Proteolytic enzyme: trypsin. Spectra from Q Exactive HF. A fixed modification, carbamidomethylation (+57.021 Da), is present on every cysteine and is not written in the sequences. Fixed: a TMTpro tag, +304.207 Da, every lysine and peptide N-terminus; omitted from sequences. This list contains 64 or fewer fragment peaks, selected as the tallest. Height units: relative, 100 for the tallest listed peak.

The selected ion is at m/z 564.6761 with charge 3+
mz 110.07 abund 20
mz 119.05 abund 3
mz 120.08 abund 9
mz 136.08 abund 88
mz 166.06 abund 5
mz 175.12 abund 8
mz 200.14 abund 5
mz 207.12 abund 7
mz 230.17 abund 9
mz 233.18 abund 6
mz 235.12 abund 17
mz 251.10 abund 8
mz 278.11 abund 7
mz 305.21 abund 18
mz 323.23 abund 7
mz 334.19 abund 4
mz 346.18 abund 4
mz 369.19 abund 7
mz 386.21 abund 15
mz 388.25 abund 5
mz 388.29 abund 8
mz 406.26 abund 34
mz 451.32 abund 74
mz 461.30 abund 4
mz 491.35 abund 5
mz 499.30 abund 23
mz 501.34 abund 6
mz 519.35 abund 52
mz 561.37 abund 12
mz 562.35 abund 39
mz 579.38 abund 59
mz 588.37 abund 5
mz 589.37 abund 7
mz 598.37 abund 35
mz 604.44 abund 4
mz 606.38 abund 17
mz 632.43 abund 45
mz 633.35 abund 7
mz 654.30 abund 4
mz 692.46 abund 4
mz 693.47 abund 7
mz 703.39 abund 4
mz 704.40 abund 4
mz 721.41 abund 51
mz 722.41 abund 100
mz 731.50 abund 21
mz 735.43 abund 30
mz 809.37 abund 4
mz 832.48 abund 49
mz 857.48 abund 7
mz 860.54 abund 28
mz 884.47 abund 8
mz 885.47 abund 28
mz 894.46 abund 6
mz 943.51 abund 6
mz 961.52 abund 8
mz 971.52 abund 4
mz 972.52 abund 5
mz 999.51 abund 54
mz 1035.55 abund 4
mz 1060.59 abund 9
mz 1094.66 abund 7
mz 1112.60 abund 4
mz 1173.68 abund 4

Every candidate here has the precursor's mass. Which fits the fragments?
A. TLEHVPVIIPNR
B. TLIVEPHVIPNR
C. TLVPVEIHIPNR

Candidate B: TLIVEPHVIPNR. b and y ions that find a matching peak: 6 for A, 15 for B and 6 for C.

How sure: confident
Marked peaks:
175.12 y1
386.21 y3
499.30 y4
598.37 y5
735.43 y6
832.48 y7
961.52 y8
1060.59 y9
1173.68 y10
406.26 b1
519.35 b2
632.43 b3
731.50 b4
860.54 b5
1094.66 b7
369.19 y3-NH3
943.51 y8-H2O
501.34 b2-H2O
491.35 a2
604.44 a3
334.19 int PHV
110.07 H immonium
305.21 whole tag